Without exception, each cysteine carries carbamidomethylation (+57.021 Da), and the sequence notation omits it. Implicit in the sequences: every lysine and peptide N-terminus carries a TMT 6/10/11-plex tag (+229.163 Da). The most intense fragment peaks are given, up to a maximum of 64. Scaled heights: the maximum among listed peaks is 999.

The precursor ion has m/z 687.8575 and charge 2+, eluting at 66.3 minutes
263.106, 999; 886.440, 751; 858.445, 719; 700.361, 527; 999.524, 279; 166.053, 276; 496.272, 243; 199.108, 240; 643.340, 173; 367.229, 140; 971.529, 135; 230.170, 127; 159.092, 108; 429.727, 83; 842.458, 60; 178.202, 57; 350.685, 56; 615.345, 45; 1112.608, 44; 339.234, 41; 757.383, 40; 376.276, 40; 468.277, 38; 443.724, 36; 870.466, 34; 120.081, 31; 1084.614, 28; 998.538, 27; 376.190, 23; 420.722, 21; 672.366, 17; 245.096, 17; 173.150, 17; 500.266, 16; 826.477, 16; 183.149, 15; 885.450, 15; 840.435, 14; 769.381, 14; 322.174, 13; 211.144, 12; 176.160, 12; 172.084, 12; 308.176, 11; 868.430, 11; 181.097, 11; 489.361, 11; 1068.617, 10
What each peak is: 166.053 [y1+ +M(ox)], 263.106 [y2+ +P], 376.190 [y3+ +I], 367.229 [b1+ +H], 496.272 [b2+ +E], 643.340 [b3+ +F], 700.361 [b4+ +G], 350.685 [b4++], 886.440 [b5+ +W], 443.724 [b5++], 999.524 [b6+ +I], 500.266 [b6++], 1112.608 [b7+ +I], 199.108 [y2-CH4SO+], 245.096 [y2-H2O+], 868.430 [b5-H2O+], 339.234 [a1+], 468.277 [a2+], 615.345 [a3+], 672.366 [a4+], 858.445 [a5+], 971.529 [a6+], 1084.614 [a7+], 183.149 [IP-CO internal], 211.144 [IP internal], 120.081 [immonium F], 159.092 [immonium W], 230.170 [cleaved tag]
Best hit: HEFGWIIPM(ox) (98%)
PTMs: oxidation on M9; Formula: C63[13C]4H96N13[15N]O15S; Calculated mass: 1373.7005 Da; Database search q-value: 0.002; Termini: one end was not made by the enzyme; Order not shown by the fragments: none

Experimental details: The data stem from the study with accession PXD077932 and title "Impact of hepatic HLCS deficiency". The sample material stems from Mus musculus. The sample: run type: fraction series; material: liver; genotype: Hlcs floxed; time: 24 h fasted; tmt mix: eGFP-injected control and iCre-injected Hlcs liver knockout; fraction: 7. Proteins were cut into peptides with trypsin. Mass spectrometer: Orbitrap Fusion Lumos. Fragmentation method: HCD.